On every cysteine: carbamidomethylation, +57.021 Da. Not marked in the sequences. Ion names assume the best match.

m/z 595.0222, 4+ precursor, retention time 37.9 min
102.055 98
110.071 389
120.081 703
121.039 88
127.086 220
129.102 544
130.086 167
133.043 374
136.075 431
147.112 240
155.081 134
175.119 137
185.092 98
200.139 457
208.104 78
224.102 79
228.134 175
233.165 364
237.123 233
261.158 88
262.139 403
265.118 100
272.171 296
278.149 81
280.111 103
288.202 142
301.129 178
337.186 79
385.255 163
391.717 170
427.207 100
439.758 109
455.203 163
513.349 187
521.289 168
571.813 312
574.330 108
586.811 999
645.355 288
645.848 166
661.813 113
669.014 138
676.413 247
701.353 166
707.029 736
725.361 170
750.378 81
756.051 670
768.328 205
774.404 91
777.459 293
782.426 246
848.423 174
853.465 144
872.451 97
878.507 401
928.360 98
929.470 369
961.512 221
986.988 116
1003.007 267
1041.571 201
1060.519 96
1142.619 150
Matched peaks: E immonium (102.06) | H immonium (110.07) | F immonium (120.08) | a2+ (127.09) | C(cam) immonium (133.04) | Y immonium (136.08) | b2+ (155.08) | y1+ (175.12) | y2+ (272.17) | y3+ (385.26) | a4+ (427.21) | y7++ (439.76) | b4+ (455.20) | y4+ (513.35) | y8++ (521.29) | y9++ (571.81) | y5+ (676.41) | y11++ (725.36) | b7+ (768.33) | y6+ (777.46) | y7+ (878.51) | b8+ (928.36) | y8+ (1041.57) | y9+ (1142.62)
Call: GPYHPSECCFTYTTYKIPR
Confidence: confident
Molecular formula: C107H153N27O31S2
Calculated monoisotopic mass: 2376.0667 Da
Backbone bonds with an ion: 13 of 18
Source protein: C-C motif chemokine 14 (CCL14, Q16627)
Precursor neutral mass: 2376.060 Da
Residues whose order the peaks leave open: G1-P2, Y3-H4, P5-E7, C9-F10

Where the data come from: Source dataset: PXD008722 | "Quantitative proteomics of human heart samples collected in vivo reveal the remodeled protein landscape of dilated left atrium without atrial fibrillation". Derived from Homo sapiens. Sample conditions: material: right atrium biopsy; clinical group: mitral valve regurgitation; fraction: 3. Digest: trypsin. Run on Q Exactive, fragmented with HCD.